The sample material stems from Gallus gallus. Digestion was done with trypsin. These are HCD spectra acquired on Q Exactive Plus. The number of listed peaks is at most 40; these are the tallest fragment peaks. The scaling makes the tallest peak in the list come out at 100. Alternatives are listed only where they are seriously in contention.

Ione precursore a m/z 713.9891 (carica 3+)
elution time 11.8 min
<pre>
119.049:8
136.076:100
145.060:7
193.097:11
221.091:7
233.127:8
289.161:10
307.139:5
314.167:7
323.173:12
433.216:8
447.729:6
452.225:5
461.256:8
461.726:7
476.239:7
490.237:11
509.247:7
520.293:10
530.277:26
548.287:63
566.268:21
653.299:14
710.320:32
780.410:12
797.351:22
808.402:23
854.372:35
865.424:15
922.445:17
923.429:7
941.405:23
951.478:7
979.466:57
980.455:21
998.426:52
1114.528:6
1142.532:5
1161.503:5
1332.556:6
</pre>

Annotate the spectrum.
immonium Y 136.076 | int SG 145.060 | int YG-CO 193.097 | int YG 221.091 | y3 289.161 | y4 452.225 | b3 461.256 | y5 509.247 | a4 520.293 | b4-H2O 530.277 | b4 548.287 | y6 566.268 | y7 653.299 | y8 710.320 | a6 780.410 | y9 797.351 | b6 808.402 | y10 854.372 | b7 865.424 | b8 922.445 | y11 941.405 | a9 951.478 | b9 979.466 | y12 998.426 | a10 1114.528 | b10 1142.532 | y16 1332.556

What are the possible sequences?
[TMT6plex]-SSGSPYGGGYGSGSGSGGYGGR
Confidence in the match: 99%
Also possible: none close

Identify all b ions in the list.
b3, b4, b6, b7, b8, b9 and b10.

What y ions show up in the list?
y3, y4, y5, y6, y7, y8, y9, y10, y11, y12 and y16.